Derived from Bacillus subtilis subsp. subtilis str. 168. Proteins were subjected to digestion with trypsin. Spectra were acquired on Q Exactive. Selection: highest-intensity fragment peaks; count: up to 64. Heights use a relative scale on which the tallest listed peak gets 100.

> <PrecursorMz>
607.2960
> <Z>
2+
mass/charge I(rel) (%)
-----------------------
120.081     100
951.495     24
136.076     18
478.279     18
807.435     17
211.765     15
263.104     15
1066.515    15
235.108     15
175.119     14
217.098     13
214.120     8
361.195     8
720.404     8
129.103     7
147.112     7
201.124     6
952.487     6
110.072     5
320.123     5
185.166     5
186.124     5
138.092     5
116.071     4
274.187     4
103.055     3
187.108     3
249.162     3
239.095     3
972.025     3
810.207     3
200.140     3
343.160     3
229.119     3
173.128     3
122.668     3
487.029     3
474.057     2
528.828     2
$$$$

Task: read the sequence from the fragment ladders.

The precursor is at m/z 607.2960, its charge is 2+, and its neutral mass is 1212.577 Da.

Starting from water plus a proton (19.018), the y series reads from the C-terminus:
y1 175.119: +156.101 = R
y2 274.187: +99.068 = V
y4 478.279: +204.092 = a gap consistent with F + G
y6 720.404: +242.125 = a gap consistent with E + L/I, or K + N
y7 807.435: +87.031 = S
y9 951.495: +144.060 = a gap consistent with G + S
y10 1066.515: +115.020 = D
From the last y ion up to MH+: 147.07 = F

From a start of one proton (1.007), the b ions read from the N-terminal end:
b2 263.104: +262.097 = a gap consistent with D + F, or M + M
b3 320.123: +57.019 = G

From b 320.123, y 807.435 and the neutral mass: 87.03 = S

Reading, N- to C-terminus: FDGSS{242.125}{204.092}VR (unresolved stretches are given as masses).

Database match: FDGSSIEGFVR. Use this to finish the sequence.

IE accounts for the 242.125 gap (calc. 242.127).
GF accounts for the 204.092 gap (calc. 204.090).
Its calculated mass is 1212.578 Da, and the precursor gives 1212.577.

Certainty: very strong, 99%
Peak labels: {"120.081": "imm F", "173.128": "int(SI-CO)", "175.119": "y1", "201.124": "int(SI)", "235.108": "a2", "263.104": "b2", "274.187": "y2", "320.123": "b3", "478.279": "y4", "720.404": "y6", "807.435": "y7", "951.495": "y9", "1066.515": "y10"}